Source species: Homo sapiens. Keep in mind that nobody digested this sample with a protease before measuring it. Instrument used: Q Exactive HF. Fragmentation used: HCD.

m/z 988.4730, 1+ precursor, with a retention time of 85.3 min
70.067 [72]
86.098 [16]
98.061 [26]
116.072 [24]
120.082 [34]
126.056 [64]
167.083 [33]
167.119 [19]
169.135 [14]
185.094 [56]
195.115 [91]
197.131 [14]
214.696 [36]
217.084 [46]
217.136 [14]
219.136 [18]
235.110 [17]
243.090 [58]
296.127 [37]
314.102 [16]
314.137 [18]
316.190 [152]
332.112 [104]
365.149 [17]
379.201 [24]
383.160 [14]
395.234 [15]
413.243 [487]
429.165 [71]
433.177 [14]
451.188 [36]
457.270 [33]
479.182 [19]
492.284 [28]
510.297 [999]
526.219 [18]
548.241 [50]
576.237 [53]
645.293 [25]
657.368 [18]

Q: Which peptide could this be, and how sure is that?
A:
- SEDFPPPSL (confidence 99%)

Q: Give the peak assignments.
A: immonium P (70.07), immonium L/I (86.10), immonium F (120.08), int. PS-H2O (167.08), int. PP-CO (167.12), int. PS (185.09), int. PP (195.12), b(2) (217.08), y(2) (219.14), y(3) (316.19), b(3) (332.11), int. PPPS (379.20), y(4)-H2O (395.23), y(4) (413.24), a(4) (451.19), b(4) (479.18), y(5)-H2O (492.28), y(5) (510.30), a(5) (548.24), b(5) (576.24), y(6) (657.37)

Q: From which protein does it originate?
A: TSC22 domain family protein 1 (TSC22D1, Q15714), residues 55 to 63.

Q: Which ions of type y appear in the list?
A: y2, y3, y4, y5 and y6.

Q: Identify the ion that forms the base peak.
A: That peak, m/z 510.297, is y(5): the last 5 residues (PPPSL), charge 1+.

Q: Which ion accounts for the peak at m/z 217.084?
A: m/z 217.084 is labelled b(2), which refers to the first 2 residues (SE), charge 1+.